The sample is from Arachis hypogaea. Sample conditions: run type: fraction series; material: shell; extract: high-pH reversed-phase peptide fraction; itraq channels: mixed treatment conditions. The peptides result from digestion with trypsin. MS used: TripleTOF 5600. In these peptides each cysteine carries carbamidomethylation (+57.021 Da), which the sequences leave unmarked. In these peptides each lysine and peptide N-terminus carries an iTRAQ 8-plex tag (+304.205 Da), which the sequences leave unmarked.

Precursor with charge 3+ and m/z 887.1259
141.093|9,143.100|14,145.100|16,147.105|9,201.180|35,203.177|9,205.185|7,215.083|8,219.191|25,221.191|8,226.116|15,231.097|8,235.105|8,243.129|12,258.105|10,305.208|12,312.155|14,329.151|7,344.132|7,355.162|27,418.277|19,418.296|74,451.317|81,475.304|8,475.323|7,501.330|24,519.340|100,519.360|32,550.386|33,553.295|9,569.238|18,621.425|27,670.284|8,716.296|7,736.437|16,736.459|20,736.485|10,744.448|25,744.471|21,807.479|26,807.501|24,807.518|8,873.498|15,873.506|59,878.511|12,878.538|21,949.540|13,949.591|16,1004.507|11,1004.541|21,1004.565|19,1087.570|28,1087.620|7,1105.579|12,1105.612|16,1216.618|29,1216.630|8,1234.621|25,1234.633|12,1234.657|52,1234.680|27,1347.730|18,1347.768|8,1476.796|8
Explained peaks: 226.116 internal-PQ, 231.097 internal-TE, 355.162 internal-PQE, 418.296 b(1), 451.317 y(1), 501.330 b(2)-H2O, 519.340 b(2), 550.386 y(2), 621.425 y(3), 716.296 internal-PQEMTE, 736.459 y(4), 744.448 b(4), 807.479 y(5), 873.498 b(5), 878.538 y(6), 1004.541 b(6), 1087.570 b(7)-H2O, 1105.579 b(7), 1216.618 b(8)-H2O, 1234.633 b(8), 1347.730 b(9)
Peptide matches:
1) LTPQEMTELESFAAADAVK: 0.99
Modifications: only the fixed ones
Chemical formula: C103[13C]14H191N27[15N]2O38S
Mass error: -17.9 ppm
Intensity explained: 48%
Bond coverage: 14 of 18
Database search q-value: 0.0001
Neutral mass: 2658.356 Da
Residues whose order the peaks leave open: P3-Q4, E10-A13